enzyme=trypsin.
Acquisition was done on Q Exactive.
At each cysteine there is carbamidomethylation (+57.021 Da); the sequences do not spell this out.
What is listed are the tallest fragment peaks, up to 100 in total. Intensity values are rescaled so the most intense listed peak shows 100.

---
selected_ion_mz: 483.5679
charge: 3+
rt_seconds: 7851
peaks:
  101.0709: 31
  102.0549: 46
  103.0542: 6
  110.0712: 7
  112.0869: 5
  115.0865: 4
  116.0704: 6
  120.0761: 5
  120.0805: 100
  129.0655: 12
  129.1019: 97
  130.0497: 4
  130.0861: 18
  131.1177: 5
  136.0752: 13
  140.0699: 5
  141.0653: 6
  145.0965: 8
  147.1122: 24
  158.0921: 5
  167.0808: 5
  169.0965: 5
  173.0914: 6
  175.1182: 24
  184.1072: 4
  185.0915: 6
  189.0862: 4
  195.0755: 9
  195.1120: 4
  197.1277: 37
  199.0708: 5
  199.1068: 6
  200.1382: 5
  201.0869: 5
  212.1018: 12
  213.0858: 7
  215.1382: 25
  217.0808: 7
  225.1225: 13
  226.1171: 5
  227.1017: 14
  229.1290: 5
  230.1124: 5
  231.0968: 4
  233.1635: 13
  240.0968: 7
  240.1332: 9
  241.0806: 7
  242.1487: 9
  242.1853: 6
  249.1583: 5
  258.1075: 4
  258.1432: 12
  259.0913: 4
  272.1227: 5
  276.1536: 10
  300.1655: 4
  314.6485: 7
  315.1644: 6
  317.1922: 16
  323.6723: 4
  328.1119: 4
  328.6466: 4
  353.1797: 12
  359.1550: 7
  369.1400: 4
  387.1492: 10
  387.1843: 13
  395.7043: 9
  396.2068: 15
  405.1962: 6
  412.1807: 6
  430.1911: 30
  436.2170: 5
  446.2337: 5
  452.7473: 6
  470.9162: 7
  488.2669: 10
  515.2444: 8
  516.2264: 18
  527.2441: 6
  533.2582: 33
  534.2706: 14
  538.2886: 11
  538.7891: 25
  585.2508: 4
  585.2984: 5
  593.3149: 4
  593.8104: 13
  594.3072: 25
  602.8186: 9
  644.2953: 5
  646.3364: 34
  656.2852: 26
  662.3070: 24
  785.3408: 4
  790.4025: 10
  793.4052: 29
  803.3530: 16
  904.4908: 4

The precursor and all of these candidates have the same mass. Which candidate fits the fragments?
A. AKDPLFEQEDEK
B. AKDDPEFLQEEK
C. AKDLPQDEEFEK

Final answer: B, AKDDPEFLQEEK. Matching the b and y ions to the spectrum gives 4 for A, 14 for B and 4 for C.

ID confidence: 0.99
Marked peaks:
imm. Q 101.0709
imm. E 102.0549
imm. F 120.0805
y1-H2O 129.1019
y1-NH3 130.0861
y1 147.1122
b2 200.1382
y2-H2O 258.1432
y2 276.1536
b3 315.1644
y5^2 323.6723
internal-DDP 328.1119
b6^2 328.6466
internal-KDD 359.1550
internal-QEE-H2O 369.1400
internal-QEE 387.1492
y3-H2O 387.1843
y3 405.1962
b4-H2O 412.1807
b4 430.1911
y4-H2O 515.2444
y4-NH3 516.2264
b5 527.2441
y4 533.2582
y5 646.3364
b6 656.2852
b7-H2O 785.3408
y6 793.4052
b7 803.3530
Probable co-eluting peptide: ELQTALKESEAAR, 3+, precursor 482.59. Ions: y1 175.1182, y3 317.1922, y4 446.2337, y6 662.3070, y7 790.4025